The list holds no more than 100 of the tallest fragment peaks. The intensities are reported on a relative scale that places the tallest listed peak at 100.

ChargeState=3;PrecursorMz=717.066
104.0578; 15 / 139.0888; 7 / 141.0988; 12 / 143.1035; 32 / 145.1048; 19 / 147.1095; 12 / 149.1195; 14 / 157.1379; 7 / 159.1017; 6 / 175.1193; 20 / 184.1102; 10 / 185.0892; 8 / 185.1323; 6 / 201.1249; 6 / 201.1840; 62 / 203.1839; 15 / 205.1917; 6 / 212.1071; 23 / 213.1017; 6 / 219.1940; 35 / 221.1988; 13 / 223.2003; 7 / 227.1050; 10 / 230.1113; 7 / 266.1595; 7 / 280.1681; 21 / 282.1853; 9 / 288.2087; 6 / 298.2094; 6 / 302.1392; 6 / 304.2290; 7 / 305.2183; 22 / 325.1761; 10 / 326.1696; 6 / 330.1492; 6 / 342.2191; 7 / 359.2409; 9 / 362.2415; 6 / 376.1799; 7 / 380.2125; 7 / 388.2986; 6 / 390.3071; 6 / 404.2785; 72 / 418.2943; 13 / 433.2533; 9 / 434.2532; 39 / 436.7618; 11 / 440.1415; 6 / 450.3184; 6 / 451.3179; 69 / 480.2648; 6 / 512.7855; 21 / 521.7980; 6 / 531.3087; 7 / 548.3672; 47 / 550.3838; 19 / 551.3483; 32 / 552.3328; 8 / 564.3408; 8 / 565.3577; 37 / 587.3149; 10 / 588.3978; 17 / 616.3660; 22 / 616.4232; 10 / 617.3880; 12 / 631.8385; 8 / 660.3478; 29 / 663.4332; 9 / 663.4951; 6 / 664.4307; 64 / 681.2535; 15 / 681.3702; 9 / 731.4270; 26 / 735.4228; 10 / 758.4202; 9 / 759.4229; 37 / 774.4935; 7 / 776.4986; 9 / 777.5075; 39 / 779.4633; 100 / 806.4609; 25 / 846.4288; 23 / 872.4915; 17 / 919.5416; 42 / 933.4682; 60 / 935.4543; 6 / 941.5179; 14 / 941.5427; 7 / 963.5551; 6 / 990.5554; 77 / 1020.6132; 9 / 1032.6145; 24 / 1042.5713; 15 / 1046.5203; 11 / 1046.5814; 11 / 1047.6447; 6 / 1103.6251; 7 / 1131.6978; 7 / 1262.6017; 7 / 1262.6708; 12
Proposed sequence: [iTRAQ8plex]-VFLDPNILSDDGTVALR
Est. probability: 0.99
Mods: an iTRAQ 8-plex tag on the N-terminus
Monoisotopic mass: 2148.1733 Da
Explained intensity: 29%
Observed mass: 2148.176 Da
Assigned peaks:
175.1193,y1
288.2087,y2
359.2409,y3
616.3660,y6
846.4288,y8
933.4682,y9
404.2785,b1
551.3483,b2
664.4307,b3
779.4633,b4
990.5554,b6
1103.6251,b7
342.2191,y3-NH3
326.1696,internal LDP

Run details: The sample is from Homo sapiens. Experimental condition: strain: Calu-3; material: cells. Enzyme: trypsin. Measured on TripleTOF 5600.